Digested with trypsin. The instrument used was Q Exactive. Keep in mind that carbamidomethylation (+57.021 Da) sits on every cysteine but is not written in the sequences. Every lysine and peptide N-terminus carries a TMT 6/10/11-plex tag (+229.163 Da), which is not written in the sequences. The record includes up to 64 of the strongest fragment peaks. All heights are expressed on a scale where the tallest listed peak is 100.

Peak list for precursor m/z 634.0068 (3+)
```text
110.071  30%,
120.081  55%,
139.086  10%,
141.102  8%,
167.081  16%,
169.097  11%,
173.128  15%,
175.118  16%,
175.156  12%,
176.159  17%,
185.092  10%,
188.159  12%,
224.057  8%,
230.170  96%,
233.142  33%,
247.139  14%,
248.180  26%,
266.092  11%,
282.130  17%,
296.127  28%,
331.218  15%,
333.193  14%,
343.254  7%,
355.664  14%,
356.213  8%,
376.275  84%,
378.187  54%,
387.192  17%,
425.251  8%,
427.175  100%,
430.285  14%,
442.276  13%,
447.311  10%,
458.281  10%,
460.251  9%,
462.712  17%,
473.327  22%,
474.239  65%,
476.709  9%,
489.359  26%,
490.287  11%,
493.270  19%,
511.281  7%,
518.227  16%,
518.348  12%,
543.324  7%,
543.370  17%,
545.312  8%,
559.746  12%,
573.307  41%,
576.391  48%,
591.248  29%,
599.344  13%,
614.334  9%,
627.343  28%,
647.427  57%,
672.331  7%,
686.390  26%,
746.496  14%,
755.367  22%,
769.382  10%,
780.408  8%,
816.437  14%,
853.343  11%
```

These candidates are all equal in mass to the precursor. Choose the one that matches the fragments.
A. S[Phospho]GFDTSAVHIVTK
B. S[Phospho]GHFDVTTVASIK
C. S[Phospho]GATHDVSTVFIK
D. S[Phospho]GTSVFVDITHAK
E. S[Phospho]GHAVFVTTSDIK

Candidate B.

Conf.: 0.99
Fragment ions:
| m/z | ion |
|---|---|
| 427.175 | b5^2 |
| 230.170 | whole tag |
| 376.275 | y1 |
| 647.427 | y4 |
| 120.081 | imm(F) |
| 378.187 | b5-H3PO4^2 |
| 576.391 | y3 |
| 110.071 | imm(H) |
| 591.248 | b3 |
| 296.127 | b3^2 |
| 489.359 | y2 |
| 755.367 | b5-H3PO4 |
| 493.270 | b3-H3PO4 |
| 518.227 | b7-H2O^2 |
| 247.139 | b3-H3PO4^2 |
| 746.496 | y5 |
| 853.343 | b5 |
| 476.709 | b6^2 |
| 356.213 | b2-H3PO4 |